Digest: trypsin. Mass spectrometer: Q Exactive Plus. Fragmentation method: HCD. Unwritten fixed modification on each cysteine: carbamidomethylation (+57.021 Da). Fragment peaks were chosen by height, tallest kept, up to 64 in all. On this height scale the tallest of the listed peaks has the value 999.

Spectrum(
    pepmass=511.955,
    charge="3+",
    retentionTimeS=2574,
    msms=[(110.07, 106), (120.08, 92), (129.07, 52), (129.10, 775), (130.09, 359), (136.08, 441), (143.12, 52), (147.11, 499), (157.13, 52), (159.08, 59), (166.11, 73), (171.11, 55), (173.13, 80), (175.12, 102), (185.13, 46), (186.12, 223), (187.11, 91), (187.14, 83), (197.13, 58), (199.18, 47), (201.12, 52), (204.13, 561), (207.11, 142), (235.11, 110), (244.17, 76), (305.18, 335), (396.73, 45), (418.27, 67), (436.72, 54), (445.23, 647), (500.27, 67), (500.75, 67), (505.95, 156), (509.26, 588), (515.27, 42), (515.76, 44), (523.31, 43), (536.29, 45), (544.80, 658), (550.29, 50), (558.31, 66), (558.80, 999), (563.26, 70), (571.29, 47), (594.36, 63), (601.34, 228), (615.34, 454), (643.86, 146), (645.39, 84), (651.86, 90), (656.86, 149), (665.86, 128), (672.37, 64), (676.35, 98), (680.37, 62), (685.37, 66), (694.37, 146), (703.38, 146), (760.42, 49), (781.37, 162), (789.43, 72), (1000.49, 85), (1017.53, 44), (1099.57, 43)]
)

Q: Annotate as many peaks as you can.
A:
- int(AG), 129.07
- y1-H2O, 129.10
- y1-NH3, 130.09
- Y immonium, 136.08
- y1, 147.11
- int(TG), 159.08
- y2-H2O, 186.12
- y2-NH3, 187.11
- y4-NH3^2, 201.12
- y2, 204.13
- int(AY-CO), 207.11
- int(AY), 235.11
- y3, 305.18
- y4, 418.27
- b7-NH3^2, 436.72
- b7^2, 445.23
- b9-NH3^2, 500.75
- p-H2O^3, 505.95
- b9^2, 509.26
- b4-NH3, 523.31
- b10-NH3^2, 550.29
- b10^2, 558.80
- b11^2, 615.34
- y7, 645.39
- b12-H2O^2, 656.86
- b12^2, 665.86
- y13-H2O^2, 680.37
- b13-H2O^2, 685.37
- b13^2, 694.37
- y8, 760.42
- b9-NH3, 1000.49
- b9, 1017.53
- b10-NH3, 1099.57

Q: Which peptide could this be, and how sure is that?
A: RLRNAYDAGVLTGK
Assignment confidence: secure, 99%

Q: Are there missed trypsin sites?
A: 2, namely after R1 and R3.

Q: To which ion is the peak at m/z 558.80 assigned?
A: The peak at m/z 558.80 belongs to b10^2, i.e. the first 10 residues (RLRNAYDAGV), charge 2+.

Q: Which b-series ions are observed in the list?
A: b7, b9, b10, b11, b12 and b13.